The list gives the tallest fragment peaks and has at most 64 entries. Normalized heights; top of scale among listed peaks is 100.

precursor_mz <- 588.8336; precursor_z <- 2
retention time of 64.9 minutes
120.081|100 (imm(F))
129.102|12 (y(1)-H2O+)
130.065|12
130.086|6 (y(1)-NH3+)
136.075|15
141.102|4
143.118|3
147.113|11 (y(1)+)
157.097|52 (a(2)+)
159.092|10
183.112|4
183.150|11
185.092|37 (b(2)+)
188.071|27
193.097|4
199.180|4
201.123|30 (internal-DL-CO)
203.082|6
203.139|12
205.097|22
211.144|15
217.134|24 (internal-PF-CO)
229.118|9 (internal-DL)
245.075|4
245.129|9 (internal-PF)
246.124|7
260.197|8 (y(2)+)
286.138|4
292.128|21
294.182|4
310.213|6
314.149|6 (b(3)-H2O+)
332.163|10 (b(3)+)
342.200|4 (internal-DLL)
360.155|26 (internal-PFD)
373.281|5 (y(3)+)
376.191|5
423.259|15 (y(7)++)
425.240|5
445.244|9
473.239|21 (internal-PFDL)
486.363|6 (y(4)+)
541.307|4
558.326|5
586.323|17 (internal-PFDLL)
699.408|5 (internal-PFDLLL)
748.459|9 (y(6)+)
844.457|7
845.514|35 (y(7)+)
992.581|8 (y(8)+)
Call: SPFPFDLLLK, probability 0.90
PTMs: none
Calculated monoisotopic mass: 1175.6590 Da
Precursor error: -5.4 ppm
Bonds covered: 7 of 9
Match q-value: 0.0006
Termini: one end was not made by the enzyme
Order not shown by the fragments: S1-P2, F5-D6

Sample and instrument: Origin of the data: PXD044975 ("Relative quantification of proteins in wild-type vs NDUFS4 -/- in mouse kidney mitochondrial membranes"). Origin (species): Mus musculus. The sample: material: kidney mitochondrial membranes; genotype: Ndufs4 knockout (-/-); health: Leigh syndrome model; time: age 4-5 weeks. The proteins underwent trypsin digestion. These are HCD spectra acquired on Q Exactive HF.